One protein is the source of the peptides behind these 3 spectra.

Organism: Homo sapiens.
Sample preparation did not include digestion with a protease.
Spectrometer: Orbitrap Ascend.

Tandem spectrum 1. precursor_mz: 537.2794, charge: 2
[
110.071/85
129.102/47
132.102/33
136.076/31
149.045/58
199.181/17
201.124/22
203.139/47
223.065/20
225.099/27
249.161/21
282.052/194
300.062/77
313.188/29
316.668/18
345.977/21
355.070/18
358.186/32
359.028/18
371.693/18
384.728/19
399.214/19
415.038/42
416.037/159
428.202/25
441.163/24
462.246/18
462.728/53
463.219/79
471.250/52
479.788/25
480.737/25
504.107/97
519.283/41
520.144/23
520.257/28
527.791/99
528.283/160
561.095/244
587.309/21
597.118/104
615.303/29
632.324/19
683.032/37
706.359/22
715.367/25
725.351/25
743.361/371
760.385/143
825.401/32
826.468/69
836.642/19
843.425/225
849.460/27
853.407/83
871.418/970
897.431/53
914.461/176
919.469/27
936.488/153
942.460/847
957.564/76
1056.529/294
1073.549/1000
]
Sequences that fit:
1. HSRAYQQAL, high
Fragment assignments: 132.102 y1, 203.139 y2, 849.460 y7, 936.488 y8, 225.099 b2, 615.303 b5, 743.361 b6, 871.418 b7, 942.460 b8, 313.188 y3-18, 919.469 y8-17, 725.351 b6-18, 853.407 b7-18, 462.728 b8-18^2, 463.219 b8-17^2, 587.309 a5, 715.367 a6, 843.425 a7, 914.461 a8, 1073.549 parent, 110.071 Imm-H, 136.076 Imm-Y

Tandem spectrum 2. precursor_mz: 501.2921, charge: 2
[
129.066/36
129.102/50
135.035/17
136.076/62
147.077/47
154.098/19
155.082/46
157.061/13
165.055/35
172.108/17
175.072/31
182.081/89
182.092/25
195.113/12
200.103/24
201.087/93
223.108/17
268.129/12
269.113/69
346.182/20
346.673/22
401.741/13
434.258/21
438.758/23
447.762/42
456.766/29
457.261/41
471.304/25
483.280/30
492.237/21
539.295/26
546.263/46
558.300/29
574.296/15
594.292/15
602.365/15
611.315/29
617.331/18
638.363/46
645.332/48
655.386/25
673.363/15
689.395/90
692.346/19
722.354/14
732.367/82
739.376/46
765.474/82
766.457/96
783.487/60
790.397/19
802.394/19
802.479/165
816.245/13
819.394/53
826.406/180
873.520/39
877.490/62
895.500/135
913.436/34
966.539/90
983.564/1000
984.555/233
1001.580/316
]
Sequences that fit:
1. QALSRVKEA, high
Fragment assignments: 602.365 y5, 689.395 y6, 802.479 y7, 401.741 y7^2, 873.520 y8, 200.103 b2, 655.386 b6, 783.487 b7, 456.766 b8^2, 201.087 y2-18, 182.092 b2-18, 539.295 b5-17, 638.363 b6-17, 765.474 b7-18, 766.457 b7-17, 895.500 b8-17, 447.762 b8-18^2, 172.108 a2, 1001.580 parent, 471.304 SRVK internal
Likely also present: SSSQRVSSY (2+), giving 175.072 b2, 182.081 y1, 269.113 y2, 546.263 b5, 611.315 y5, 645.332 b6, 732.367 b7, 739.376 y6, 819.394 b8, 826.406 y7, 913.436 y8

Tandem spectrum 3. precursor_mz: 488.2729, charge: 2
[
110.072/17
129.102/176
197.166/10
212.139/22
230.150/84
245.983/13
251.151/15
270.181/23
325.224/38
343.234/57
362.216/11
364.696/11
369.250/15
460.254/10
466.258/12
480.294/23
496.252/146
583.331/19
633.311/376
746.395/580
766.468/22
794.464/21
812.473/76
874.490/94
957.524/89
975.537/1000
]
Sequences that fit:
1. TKLHSRAY, high
Fragment assignments: 496.252 y4, 633.311 y5, 746.395 y6, 874.490 y7, 230.150 b2, 343.234 b3, 480.294 b4, 362.216 b6^2, 794.464 b7, 364.696 y6-18^2, 212.139 b2-18, 325.224 b3-18, 766.468 a7, 975.537 parent, 251.151 LH internal, 110.072 Imm-H

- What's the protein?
  Perilipin-2 (PLIN2, Q99541).

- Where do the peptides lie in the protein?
  TKLHSRAY (225-232), HSRAYQQAL (228-236), QALSRVKEA (234-242).

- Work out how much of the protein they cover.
  18 of 437 residues covered (4%).